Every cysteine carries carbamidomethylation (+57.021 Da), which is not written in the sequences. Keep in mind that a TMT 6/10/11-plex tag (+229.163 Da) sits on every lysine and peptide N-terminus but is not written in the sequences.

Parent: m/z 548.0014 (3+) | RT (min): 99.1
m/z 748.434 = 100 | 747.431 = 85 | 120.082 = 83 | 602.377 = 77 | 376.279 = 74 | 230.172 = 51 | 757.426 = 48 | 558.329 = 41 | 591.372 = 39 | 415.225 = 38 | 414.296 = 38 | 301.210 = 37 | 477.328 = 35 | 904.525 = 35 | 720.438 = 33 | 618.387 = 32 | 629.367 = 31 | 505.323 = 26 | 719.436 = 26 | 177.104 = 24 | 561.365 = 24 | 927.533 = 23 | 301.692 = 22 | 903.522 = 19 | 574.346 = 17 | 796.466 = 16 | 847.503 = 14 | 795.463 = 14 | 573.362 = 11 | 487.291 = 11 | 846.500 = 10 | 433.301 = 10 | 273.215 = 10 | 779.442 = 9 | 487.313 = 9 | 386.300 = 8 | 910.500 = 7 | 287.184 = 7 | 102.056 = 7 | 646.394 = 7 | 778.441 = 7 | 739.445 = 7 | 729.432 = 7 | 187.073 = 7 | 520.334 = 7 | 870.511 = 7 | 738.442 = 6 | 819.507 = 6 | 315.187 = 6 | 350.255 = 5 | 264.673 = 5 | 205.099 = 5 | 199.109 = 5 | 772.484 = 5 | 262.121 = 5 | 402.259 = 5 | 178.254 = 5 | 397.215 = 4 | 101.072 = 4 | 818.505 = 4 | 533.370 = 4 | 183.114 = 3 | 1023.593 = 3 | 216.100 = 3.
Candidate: AWAAQLGLPEK
Assignment confidence: 99%
Close rivals: none
PTMs: only the fixed ones
Elemental formula: C71[13C]8H126N16[15N]2O19
Calculated monoisotopic mass: 1640.9656 Da
Precursor error: +10.2 ppm
Matched intensity: 38%
Bond coverage: 10 of 10
Protein match: NH(3)-dependent NAD(+) synthetase (nadE, B8FWX5)
Residues: 176-186
Measured neutral mass: 1640.982 Da
Matched peaks: 602.377: y3, 376.279: y1, 230.172: intact tag, 757.426: b5, 558.329: b3, 301.210: b1, 629.367: b4, 505.323: y2, 927.533: b7, 301.692: y3^2, 487.291: b2, 273.215: a1, 487.313: y2-H2O, 910.500: b7-NH3, 102.056: immonium E, 729.432: a5, 870.511: b6, 772.484: y5, 397.215: internal GLPE, 101.072: immonium Q, 1023.593: b8-NH3
Further peaks fit a co-eluting peptide: AIFGEVGFNTK, charge 3, m/z 547.66; its peaks: 414.296: b2, 477.328: y2, 561.365: b3, 591.372: y3, 618.387: b4, 738.442: y4, 747.431: b5, 795.463: y5, 846.500: b6, 903.522: b7

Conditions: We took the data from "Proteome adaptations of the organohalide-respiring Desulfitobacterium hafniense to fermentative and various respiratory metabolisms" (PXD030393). Species sampled: Desulfitobacterium hafniense DCB-2. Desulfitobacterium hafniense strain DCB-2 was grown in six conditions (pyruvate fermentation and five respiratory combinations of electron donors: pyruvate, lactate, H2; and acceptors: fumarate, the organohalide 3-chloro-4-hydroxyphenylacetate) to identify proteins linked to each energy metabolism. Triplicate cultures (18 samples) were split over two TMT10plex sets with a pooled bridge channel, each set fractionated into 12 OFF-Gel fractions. Conditions of this sample: strain: DCB-2; material: cells; extract: OFF-Gel peptide fraction; fraction: 07. Enzymatic digestion was performed using trypsin. For these measurements the instrument was Orbitrap Fusion Lumos and fragmentation was done by HCD.